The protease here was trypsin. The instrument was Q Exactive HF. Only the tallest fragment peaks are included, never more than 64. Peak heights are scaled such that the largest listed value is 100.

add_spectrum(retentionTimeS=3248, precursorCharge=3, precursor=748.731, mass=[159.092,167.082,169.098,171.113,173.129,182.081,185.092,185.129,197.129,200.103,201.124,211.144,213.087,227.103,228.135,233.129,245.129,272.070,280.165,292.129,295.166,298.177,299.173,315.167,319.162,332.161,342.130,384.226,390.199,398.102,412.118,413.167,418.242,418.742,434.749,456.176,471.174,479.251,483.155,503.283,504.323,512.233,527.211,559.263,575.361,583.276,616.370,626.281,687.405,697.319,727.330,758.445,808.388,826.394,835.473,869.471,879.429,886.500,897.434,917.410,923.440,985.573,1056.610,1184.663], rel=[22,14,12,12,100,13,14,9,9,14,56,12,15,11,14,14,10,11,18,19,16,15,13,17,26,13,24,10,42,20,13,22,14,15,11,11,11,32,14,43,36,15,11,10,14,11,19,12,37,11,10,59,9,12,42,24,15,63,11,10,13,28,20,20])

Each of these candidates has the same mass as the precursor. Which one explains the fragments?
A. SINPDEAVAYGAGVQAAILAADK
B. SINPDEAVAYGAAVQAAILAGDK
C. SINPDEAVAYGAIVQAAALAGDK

(B)
Ion types: b and y; matched: 7 for A, 15 for B and 10 for C.

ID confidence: 99%
Matched peaks:
ion	m/z
a2	173.129
y9	886.500
y8	758.445
b2	201.124
y5	503.283
y4	390.199
y7	687.405
y10	985.573
y3	319.162
int. PDE	342.130
y9-NH3	869.471
int. PDEA	413.167
y13	1184.663
y11	1056.610
int. AYG	292.129
y6	616.370
b3	315.167
int. PD	213.087
b9-H2O	879.429
int. PDEAV	512.233
int. IN	228.135
int. QA	200.103
int. PD-CO	185.092
int. AVQ	299.173
int. AV	171.113
b8	826.394
y9-H2O 2+	434.749
int. PDEAVA	583.276
b9	897.434
int. NPDE	456.176
b7	727.330
int. QAAI	384.226
b8-H2O	808.388
int. AI	185.129